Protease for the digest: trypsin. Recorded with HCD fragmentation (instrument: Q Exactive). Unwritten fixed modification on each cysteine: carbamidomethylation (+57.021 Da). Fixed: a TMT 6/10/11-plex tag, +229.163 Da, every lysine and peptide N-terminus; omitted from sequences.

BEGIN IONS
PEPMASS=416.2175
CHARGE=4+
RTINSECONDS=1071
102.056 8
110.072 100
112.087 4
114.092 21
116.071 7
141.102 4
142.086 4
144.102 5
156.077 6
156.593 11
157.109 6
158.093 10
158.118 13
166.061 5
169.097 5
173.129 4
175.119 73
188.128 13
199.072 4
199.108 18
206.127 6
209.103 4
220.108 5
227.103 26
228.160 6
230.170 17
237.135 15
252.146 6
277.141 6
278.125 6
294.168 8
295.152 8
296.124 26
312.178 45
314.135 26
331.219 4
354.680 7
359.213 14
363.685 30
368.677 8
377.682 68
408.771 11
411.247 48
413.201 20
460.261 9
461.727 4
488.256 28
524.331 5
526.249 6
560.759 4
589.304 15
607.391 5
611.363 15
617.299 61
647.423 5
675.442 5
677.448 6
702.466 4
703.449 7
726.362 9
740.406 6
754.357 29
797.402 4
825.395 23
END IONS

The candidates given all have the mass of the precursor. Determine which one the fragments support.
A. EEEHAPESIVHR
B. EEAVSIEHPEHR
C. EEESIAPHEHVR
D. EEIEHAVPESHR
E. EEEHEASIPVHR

The peptide is EEEHAPESIVHR (A). In terms of matched b and y ions, the counts are 17 for A, 5 for B, 6 for C, 6 for D and 10 for E.

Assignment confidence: confident, 99%
Peaks accounted for: 102.056 [E immonium], 110.072 [H immonium], 112.087 [R-17 immonium], 141.102 [internal-AP-28], 156.593 [y2^2], 157.109 [y1-18], 158.093 [y1-17], 169.097 [internal-AP], 175.119 [y1], 199.108 [internal-PE-28], 206.127 [y3^2], 209.103 [internal-HA], 227.103 [internal-PE], 230.170 [tag ion], 237.135 [internal-VH], 294.168 [y2-18], 295.152 [y2-17], 296.124 [internal-PES-18], 312.178 [y2], 314.135 [internal-PES], 331.219 [a1], 359.213 [b1], 368.677 [b4-18^2], 377.682 [b4^2], 411.247 [y3], 413.201 [b5^2], 460.261 [a2], 461.727 [b6^2], 488.256 [b2], 524.331 [y4], 526.249 [b7^2], 560.759 [b8-18^2], 589.304 [a3], 611.363 [y5], 617.299 [b3], 726.362 [a4], 740.406 [y6], 754.357 [b4], 797.402 [a5], 825.395 [b5]